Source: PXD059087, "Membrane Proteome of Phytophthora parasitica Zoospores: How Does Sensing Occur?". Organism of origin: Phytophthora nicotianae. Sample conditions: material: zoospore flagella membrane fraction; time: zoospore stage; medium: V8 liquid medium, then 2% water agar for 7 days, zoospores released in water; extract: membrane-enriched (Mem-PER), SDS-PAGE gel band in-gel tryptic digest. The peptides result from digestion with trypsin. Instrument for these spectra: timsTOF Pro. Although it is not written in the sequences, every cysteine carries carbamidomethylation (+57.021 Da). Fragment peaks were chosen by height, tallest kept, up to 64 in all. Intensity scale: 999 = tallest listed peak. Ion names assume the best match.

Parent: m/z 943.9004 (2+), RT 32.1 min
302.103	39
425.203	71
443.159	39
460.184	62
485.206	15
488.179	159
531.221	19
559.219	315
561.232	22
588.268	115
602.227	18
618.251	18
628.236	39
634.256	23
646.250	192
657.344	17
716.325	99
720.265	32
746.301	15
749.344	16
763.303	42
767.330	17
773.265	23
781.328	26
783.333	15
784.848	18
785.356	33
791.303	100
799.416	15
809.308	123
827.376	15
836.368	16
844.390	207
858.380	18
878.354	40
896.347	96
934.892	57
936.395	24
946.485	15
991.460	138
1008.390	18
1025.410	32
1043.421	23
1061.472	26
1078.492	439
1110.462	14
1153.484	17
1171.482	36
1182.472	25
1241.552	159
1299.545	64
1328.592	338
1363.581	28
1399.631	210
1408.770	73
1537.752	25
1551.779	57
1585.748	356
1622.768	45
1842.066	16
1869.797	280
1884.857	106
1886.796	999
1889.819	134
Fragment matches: {"425.203": "y3+ +YDK", "588.268": "y4+ +Y", "716.325": "y5+ +Q", "844.390": "y6+ +Q", "991.460": "y7+ +F", "1078.492": "y8+ +S", "1241.552": "y9+ +Y", "1328.592": "y10+ +S", "1399.631": "y11+ +A", "302.103": "b3+ +DGE", "488.179": "b4+ +W", "559.219": "b5+ +A", "646.250": "b6+ +S", "809.308": "b7+ +Y", "896.347": "b8+ +S", "1043.421": "b9+ +F", "1171.482": "b10+ +Q", "1299.545": "b11+ +Q", "827.376": "y6-NH3+", "1061.472": "y8-NH3+", "784.848": "y12-NH3++", "628.236": "b6-H2O+", "791.303": "b7-H2O+", "878.354": "b8-H2O+", "1025.410": "b9-H2O+", "1153.484": "b10-H2O+", "460.184": "a4+", "531.221": "a5+", "934.892": "precursor-H2O++", "1886.796": "precursor+", "485.206": "internal-SYSF", "785.356": "y12-NH3++ isotope"}
Ranking: {"DGEWASYSFQQYYDK": 0.99}
Formula: C87H111N19O29
Calculated monoisotopic mass: 1885.7795 Da
Precursor error: +3.6 ppm
Explained intensity: 73%
Cleavages seen: 10 of 14
Neutral mass: 1885.786 Da